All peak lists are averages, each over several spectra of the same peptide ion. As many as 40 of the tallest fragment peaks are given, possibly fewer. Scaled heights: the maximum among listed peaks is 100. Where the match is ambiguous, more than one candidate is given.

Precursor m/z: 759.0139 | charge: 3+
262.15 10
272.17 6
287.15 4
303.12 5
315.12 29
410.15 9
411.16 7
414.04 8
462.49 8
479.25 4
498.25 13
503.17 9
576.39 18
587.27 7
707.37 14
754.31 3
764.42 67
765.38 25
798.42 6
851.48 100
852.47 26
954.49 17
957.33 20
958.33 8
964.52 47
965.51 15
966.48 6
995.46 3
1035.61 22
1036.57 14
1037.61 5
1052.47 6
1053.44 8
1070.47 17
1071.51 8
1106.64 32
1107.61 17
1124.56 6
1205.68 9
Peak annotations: y2 = 262.15; b4-H3PO4 = 315.12; y4 = 462.49; b10^2 = 479.25; a5 = 498.25; y5 = 576.39; y6 = 707.37; y7 = 764.42; y7 isotope = 765.38; y8 = 851.48; y8 isotope = 852.47; b10 = 957.33; b10 isotope = 958.33; y9 = 964.52; y9 isotope = 965.51; y10 = 1035.61; y10 isotope = 1036.57; b11-H2O = 1052.47; b11 = 1070.47; y11 = 1106.64; y11 isotope = 1107.61; y12 = 1205.68
Best match: SS(ph)SAIGGSDDLVAALSGMNLSSR - long shot, 30%; or SSS(ph)AIGGSDDLVAALSGMNLSSR - long shot, 25%; or SSSAIGGS(ph)DDLVAALSGMNLSSR - long shot, 20%; or S(ph)SSAIGGSDDLVAALSGMNLSSR - long shot, 20%
The site of the modification is ambiguous.

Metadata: This sample is of Zea mays origin. Ion dissociation was performed by HCD. Expect fragment mass errors of up to 0.5 m/z.